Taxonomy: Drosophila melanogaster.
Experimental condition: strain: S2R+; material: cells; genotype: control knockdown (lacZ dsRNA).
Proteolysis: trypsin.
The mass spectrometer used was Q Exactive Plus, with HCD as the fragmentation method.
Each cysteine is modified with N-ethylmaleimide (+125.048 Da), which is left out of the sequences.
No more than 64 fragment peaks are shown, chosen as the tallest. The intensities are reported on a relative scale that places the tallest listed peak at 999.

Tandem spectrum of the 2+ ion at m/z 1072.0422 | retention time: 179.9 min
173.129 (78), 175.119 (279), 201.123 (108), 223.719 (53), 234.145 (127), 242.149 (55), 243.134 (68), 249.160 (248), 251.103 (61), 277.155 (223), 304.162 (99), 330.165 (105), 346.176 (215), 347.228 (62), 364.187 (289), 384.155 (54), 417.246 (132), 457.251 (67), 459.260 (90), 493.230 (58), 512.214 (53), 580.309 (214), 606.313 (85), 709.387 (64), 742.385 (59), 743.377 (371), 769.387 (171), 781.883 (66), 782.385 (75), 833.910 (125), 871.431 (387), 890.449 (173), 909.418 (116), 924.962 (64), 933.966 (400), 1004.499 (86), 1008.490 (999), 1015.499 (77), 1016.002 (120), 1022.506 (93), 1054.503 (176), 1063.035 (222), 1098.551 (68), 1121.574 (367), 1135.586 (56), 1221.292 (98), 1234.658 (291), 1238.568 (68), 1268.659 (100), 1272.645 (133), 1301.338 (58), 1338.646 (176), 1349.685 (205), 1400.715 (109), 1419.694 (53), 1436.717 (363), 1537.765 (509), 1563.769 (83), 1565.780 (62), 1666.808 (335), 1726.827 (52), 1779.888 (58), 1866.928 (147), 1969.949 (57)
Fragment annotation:
* 175.119 = y1+ +R
* 304.162 = y2+ +E
* 417.246 = y3+ +L
* 580.309 = y4+ +Y
* 743.377 = y5+ +Y
* 871.431 = y6+ +Q
* 1008.490 = y7+ +H
* 1121.574 = y8+ +I
* 1234.658 = y9+ +L
* 1349.685 = y10+ +D
* 1436.717 = y11+ +S
* 1537.765 = y12+ +T
* 769.387 = y12++
* 1666.808 = y13+ +E
* 833.910 = y13++
* 1779.888 = y14+ +L
* 890.449 = y14++
* 1866.928 = y15+ +S
* 933.966 = y15++
* 1015.499 = y16++ +Y
* 277.155 = b2+ +LY
* 364.187 = b3+ +S
* 606.313 = b5+ +LE
* 909.418 = b8+ +TSD
* 1022.506 = b9+ +L
* 1135.586 = b10+ +I
* 1272.645 = b11+ +H
* 1400.715 = b12+ +Q
* 1563.769 = b13+ +Y
* 782.385 = b13++
* 1726.827 = b14+ +Y
* 1419.694 = y11-NH3+
* 924.962 = y15-H2O++
* 346.176 = b3-H2O+
* 459.260 = b4-H2O+
* 1004.499 = b9-H2O+
* 249.160 = a2+
* 1063.035 = precursor-H2O++
* 173.129 = internal-SL-CO
* 201.123 = internal-SL
* 243.134 = internal-LE
* 251.103 = internal-YS
* 330.165 = internal-SLE
* 493.230 = internal-YSLE
* 1016.002 = y16++ 13C
Candidate: LYSLETSDLIHQYYLER - 0.99
Formula: C98H147N23O31; Bond coverage: 16 of 16; Precursor neutral mass: 2142.070 Da; Residues whose order the peaks leave open: none